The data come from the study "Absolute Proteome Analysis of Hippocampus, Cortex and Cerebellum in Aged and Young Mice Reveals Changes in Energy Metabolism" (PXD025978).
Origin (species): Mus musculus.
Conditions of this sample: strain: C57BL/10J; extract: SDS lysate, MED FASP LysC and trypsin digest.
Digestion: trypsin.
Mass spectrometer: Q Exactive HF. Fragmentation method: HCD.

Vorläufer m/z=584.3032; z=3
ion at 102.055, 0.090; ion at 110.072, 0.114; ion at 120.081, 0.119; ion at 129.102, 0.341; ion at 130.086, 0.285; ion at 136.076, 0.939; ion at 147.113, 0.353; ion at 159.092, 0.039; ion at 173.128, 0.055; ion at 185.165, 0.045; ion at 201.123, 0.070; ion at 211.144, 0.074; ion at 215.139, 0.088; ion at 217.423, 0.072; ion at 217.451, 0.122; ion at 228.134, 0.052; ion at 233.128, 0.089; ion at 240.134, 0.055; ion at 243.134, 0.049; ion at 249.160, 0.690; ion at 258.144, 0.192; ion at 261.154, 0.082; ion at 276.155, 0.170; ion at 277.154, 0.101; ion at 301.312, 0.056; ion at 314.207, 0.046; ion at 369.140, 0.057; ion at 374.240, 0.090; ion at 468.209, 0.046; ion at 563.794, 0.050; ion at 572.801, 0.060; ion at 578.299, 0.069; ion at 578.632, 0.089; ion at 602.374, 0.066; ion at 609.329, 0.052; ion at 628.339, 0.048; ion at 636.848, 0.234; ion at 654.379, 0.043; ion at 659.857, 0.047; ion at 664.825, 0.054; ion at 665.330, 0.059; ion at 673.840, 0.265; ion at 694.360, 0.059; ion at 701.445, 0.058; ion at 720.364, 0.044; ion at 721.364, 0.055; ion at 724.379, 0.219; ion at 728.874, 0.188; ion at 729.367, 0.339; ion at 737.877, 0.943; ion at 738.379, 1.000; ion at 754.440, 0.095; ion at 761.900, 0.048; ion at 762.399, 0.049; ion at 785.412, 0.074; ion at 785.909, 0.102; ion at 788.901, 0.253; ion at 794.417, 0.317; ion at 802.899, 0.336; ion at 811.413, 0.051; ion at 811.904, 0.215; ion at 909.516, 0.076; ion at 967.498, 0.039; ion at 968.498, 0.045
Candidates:
- YISDALRRLEEEEK - almost certain
Elemental formula: C75H123N21O27 | Calculated mass: 1749.8897 Da | Precursor error: -1.1 ppm | Bonds covered: 7 of 13 | From protein: Microtubule-actin cross-linking factor 1, isoforms 1/2/3/4 (Macf1, Q9QXZ0) | Protein's organism: Mus musculus
Annotated peaks: 102.055 imm E; 129.102 y1-H2O; 130.086 y1-NH3; 136.076 imm Y; 147.113 y1; 173.128 internal IS-CO; 201.123 internal IS; 215.139 internal LE-CO; 243.134 internal LE; 249.160 a2; 258.144 y2-H2O; 276.155 y2; 277.154 b2; 578.299 precursor-H2O^3; 578.632 precursor-NH3^3; 609.329 b10^2; 628.339 y10-NH3^2; 636.848 y10^2; 694.360 y11^2; 728.874 y12-H2O^2; 729.367 b12-H2O^2; 737.877 y12^2; 738.379 b12^2; 785.412 y13-H2O^2; 785.909 y13-NH3^2; 794.417 y13^2; 802.899 b13^2